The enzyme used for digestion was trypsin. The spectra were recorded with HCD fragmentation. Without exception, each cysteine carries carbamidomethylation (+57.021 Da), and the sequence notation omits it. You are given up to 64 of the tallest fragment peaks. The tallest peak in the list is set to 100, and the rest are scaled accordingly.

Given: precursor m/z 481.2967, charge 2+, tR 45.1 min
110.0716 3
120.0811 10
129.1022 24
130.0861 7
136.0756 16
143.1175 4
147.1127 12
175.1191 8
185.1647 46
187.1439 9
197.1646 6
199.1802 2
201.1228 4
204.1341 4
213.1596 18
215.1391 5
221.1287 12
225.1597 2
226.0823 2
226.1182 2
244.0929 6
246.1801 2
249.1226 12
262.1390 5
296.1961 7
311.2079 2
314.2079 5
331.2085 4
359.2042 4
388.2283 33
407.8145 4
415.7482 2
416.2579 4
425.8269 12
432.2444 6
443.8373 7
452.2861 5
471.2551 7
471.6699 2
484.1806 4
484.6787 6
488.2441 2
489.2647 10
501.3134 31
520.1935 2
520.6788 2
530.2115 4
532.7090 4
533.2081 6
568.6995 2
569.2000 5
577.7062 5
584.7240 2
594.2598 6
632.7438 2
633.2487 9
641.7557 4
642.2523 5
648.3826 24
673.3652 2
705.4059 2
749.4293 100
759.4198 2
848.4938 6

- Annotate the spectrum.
  120.0811 [immonium F] | 175.1191 [y1] | 185.1647 [a2] | 201.1228 [int VT] | 213.1596 [b2] | 221.1287 [int TF-CO] | 249.1226 [int TF] | 296.1961 [b3-H2O] | 314.2079 [b3] | 331.2085 [y3] | 388.2283 [y4] | 415.7482 [y8-H2O(2+)] | 501.3134 [y5] | 648.3826 [y6] | 749.4293 [y7] | 848.4938 [y8]

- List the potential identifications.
    LVTFIGVGR (confidence 99%)